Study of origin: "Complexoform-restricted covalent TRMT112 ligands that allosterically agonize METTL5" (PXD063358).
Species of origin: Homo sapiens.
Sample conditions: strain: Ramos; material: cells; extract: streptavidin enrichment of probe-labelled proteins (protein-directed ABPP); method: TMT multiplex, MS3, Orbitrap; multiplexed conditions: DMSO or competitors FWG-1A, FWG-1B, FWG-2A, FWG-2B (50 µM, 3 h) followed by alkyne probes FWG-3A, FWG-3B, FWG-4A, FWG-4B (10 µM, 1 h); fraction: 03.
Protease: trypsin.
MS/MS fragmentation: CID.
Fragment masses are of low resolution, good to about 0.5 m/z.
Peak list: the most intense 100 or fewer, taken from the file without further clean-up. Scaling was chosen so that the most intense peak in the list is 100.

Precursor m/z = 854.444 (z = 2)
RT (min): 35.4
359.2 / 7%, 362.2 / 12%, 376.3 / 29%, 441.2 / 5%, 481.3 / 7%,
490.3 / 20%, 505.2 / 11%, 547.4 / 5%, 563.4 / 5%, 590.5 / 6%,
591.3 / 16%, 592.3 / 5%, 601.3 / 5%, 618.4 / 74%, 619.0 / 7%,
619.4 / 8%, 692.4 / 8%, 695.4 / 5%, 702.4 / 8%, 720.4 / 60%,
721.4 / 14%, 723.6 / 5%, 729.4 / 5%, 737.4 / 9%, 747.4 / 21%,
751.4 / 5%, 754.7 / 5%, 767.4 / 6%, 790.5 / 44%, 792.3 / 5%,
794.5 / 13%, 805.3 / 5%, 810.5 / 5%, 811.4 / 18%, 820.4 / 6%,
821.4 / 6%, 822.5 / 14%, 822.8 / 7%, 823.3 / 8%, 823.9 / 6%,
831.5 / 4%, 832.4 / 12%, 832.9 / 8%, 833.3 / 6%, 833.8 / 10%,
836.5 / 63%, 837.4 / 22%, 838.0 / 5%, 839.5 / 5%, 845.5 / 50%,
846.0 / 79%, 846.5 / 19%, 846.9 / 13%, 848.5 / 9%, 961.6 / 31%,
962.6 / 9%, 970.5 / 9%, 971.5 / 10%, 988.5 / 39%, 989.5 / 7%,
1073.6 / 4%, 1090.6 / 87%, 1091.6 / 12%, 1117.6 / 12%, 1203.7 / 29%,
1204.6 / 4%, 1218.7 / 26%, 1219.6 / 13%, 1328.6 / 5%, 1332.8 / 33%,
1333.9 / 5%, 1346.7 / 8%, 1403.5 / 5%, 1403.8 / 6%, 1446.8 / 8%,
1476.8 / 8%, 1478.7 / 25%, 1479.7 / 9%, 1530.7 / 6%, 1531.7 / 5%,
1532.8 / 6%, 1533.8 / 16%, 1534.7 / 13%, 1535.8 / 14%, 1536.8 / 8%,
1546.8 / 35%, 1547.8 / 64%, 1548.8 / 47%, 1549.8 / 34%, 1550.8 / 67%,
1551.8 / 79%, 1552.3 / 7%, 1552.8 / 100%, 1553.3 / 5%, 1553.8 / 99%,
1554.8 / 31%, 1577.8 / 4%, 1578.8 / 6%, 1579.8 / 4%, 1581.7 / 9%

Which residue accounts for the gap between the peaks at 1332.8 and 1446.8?
The step is 114.0; asparagine (N) has residue mass 114.0 and matches it.

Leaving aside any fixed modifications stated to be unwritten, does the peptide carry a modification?
Yes, record a TMTpro tag on the N-terminus.

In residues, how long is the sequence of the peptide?
A total of 12 residues.

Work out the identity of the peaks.
  359.2 y3-NH3
  362.2 b1
  376.3 y3
  490.3 b2
  505.2 y4
  563.4 a3
  591.3 b3
  592.3 b3 isotope
  618.4 y5
  692.4 a4
  702.4 b4-H2O
  720.4 b4
  721.4 b4 isotope
  729.4 y6-H2O
  747.4 y6
  820.4 a5
  831.5 b5-NH3
  845.5 precursor-H2O(2+)
  848.5 b5
  961.6 b6
  962.6 b6 isotope
  970.5 y8-H2O
  971.5 y8-NH3
  988.5 y8
  989.5 y8 isotope
  1073.6 b7-NH3
  1090.6 b7
  1091.6 b7 isotope
  1117.6 y9
  1203.7 b8
  1204.6 b8 isotope
  1218.7 y10
  1219.6 y10 isotope
  1328.6 y11-H2O
  1332.8 b9
  1333.9 b9 isotope
  1346.7 y11
  1446.8 b10
  1533.8 b11
  1534.7 b11 isotope

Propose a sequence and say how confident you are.
[TMTpro]-GQTEQLELENSR
Match confidence: 0.99

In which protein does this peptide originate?
Sperm-associated antigen 5 (SPAG5, Q96R06), residues 706 to 717.

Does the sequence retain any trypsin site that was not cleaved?
There are none.